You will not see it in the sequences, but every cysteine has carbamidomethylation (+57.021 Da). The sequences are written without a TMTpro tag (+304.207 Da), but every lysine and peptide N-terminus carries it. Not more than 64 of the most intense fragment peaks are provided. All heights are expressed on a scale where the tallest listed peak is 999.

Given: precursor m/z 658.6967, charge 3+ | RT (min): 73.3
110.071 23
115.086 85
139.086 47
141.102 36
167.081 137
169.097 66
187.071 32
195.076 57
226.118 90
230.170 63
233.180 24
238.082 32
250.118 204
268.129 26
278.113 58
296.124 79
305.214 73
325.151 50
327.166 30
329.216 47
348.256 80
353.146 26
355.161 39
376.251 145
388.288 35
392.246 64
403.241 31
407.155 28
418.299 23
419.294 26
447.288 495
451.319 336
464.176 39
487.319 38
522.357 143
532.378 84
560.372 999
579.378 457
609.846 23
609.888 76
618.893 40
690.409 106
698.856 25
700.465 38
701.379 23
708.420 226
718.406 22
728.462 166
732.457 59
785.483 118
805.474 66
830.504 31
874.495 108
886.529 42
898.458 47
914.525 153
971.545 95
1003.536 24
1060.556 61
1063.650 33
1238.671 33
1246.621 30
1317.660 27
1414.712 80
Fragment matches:
139.086 → internal S(-h2o)P-CO
141.102 → internal PA-CO
167.081 → internal S(-h2o)P
169.097 → internal PA
187.071 → internal GE
226.118 → internal PAG
278.113 → internal ES(-h2o)P-H2O
296.124 → internal ES(-h2o)P
305.214 → whole tag
348.256 → a1
353.146 → internal GES(-h2o)P
355.161 → internal PAGE
376.251 → b1
403.241 → y5^2
419.294 → a2
447.288 → b2
451.319 → y1
522.357 → y2
532.378 → a3
560.372 → b3
579.378 → y3
690.409 → y4-H2O
698.856 → y12-H2O^2
700.465 → a5
708.420 → y4
728.462 → b5
785.483 → b6
805.474 → y5
874.495 → y6
886.529 → a7
914.525 → b7
971.545 → b8
1003.536 → y7
1060.556 → y8
1246.621 → y10
1317.660 → y11
1414.712 → y12
Assignment: AALPAGEGES(-h2o)PEGAK (85%)
Modified residues: dehydration on S10
Precursor mass error: -1.6 ppm
Share of listed intensity explained: 79%
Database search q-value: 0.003
From protein: Amphiphysin (Amph, O08838)
Location: 487-501
Precursor neutral mass: 1973.068 Da

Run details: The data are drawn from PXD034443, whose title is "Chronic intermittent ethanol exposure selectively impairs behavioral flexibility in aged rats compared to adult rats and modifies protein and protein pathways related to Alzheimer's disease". The material is from Rattus norvegicus. Conditions of this sample: material: hippocampus; time: aged (70 weeks old at start); extract: phosphopeptide enrichment; tmt mix: ethanol gavage and water gavage rats; fraction: 5. Proteins were proteolysed with trypsin. What were the spectra measured on? Q Exactive HF.